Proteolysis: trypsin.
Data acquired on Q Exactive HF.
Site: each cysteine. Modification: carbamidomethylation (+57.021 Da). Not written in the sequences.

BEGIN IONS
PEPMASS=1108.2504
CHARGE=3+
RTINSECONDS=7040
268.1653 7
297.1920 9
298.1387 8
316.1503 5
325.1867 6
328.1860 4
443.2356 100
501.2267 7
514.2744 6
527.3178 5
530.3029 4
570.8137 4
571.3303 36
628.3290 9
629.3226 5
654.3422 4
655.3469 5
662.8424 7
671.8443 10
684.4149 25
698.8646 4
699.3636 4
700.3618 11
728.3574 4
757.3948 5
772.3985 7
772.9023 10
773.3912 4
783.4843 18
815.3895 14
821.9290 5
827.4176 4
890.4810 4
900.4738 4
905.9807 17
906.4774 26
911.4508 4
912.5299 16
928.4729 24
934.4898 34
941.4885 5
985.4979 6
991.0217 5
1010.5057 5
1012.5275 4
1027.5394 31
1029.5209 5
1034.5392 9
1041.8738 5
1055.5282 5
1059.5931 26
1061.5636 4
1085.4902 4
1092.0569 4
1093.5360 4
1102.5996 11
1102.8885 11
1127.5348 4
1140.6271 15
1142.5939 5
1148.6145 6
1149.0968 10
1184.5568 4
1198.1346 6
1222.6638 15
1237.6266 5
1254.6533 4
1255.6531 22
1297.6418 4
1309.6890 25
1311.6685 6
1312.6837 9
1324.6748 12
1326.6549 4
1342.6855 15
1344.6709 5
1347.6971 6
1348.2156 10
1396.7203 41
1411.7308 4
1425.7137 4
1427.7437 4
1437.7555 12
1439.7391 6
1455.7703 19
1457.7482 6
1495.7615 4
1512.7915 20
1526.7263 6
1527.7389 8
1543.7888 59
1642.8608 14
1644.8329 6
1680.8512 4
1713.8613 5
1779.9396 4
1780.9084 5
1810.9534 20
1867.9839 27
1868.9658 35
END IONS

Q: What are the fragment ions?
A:
443.2356,y4
571.3303,y5 +K
684.4149,y6 +L
783.4843,y7 +V
912.5299,y8 +E
1059.5931,y9 +F
530.3029,y9++
1222.6638,y10 +Y
1309.6890,y11 +S
655.3469,y11++
1396.7203,y12 +S
698.8646,y12++
1543.7888,y13 +F
772.3985,y13++
1642.8608,y14 +V
821.9290,y14++
1810.9534,y16 +PA
905.9807,y16++
1867.9839,y17 +G
934.4898,y17++
991.0217,y18++ +I
1034.5392,y19++ +S
1092.0569,y20++ +D
1148.6145,y21++ +L
1198.1346,y22++ +V
1347.6971,y25++ +ADI
501.2267,b5
629.3226,b6 +K
700.3618,b7 +A
815.3895,b8 +D
928.4729,b9 +I
1027.5394,b10 +V
514.2744,b10++
1140.6271,b11 +L
570.8137,b11++
1255.6531,b12 +D
628.3290,b12++
1342.6855,b13 +S
671.8443,b13++
1455.7703,b14 +I
1512.7915,b15 +G
1779.9396,b18 +PAV
890.4810,b18++
298.1387,b3-NH3
911.4508,b9-NH3
1010.5057,b10-NH3
1237.6266,b12-H2O
1324.6748,b13-H2O
662.8424,b13-H2O++
1437.7555,b14-H2O
1495.7615,b15-NH3
900.4738,a9
268.1653,internal IGP
316.1503,internal LDS
325.1867,internal GPAV
328.1860,internal DIV
699.3636,y12++ M+1
772.9023,y13++ M+1
906.4774,y16++ M+1

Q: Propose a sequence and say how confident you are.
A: SLNGEKADIVLDSIGPAVFSSYFEVLKPNGR
Match confidence: 0.99

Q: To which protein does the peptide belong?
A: Oxidoreductase (BATR1942_07305, A0ABN3Z8R7), residues 216 to 246.

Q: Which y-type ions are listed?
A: y4, y5, y6, y7, y8, y9, y10, y11, y12, y13, y14, y16, y17, y18, y19, y20, y21, y22 and y25.

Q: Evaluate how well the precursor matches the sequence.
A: The computed m/z is 1108.2488; the error is therefore +1.5 ppm.